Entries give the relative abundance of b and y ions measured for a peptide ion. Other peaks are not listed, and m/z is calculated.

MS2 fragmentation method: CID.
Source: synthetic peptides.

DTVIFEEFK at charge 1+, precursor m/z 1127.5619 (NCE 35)
423.224 15.0 [y3]
429.234 17.0 [b4]
552.266 34.0 [y4]
576.303 14.0 [b5]
699.335 93.0 [y5]
705.345 28.0 [b6]
812.419 71.0 [y6]
834.388 60.0 [b7]
911.487 26.0 [y7]
981.456 37.0 [b8]
1012.535 100.0 [y8]

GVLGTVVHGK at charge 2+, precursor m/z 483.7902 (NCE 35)
157.097 5.0 [b2]
204.134 7.0 [y2]
270.181 8.0 [b3]
320.692 2.0 [y6^2+]
327.203 3.0 [b4]
341.193 11.0 [y3]
349.203 6.0 [y7^2+]
405.745 100.0 [y8^2+]
428.250 3.0 [b5]
440.262 16.0 [y4]
455.279 2.0 [y9^2+]
527.319 2.0 [b6]
539.330 14.0 [y5]
626.387 2.0 [b7]
640.378 15.0 [y6]
697.399 60.0 [y7]
763.446 10.0 [b8]
810.483 26.0 [y8]
820.468 1.0 [b9]

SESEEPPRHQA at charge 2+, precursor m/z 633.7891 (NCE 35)
217.082 8.0 [b2]
218.114 3.0 [y2]
304.114 3.0 [b3]
353.193 8.0 [y6^2+]
355.172 3.0 [y3]
417.714 1.0 [y7^2+]
433.157 3.0 [b4]
511.274 3.0 [y4]
525.752 44.0 [y9^2+]
562.199 11.0 [b5]
589.265 35.0 [b10^2+]
608.326 9.0 [y5]
705.379 100.0 [y6]
834.422 12.0 [y7]
912.406 6.0 [b8]
963.464 2.0 [y8]
1049.465 11.0 [b9]
1050.496 9.0 [y9]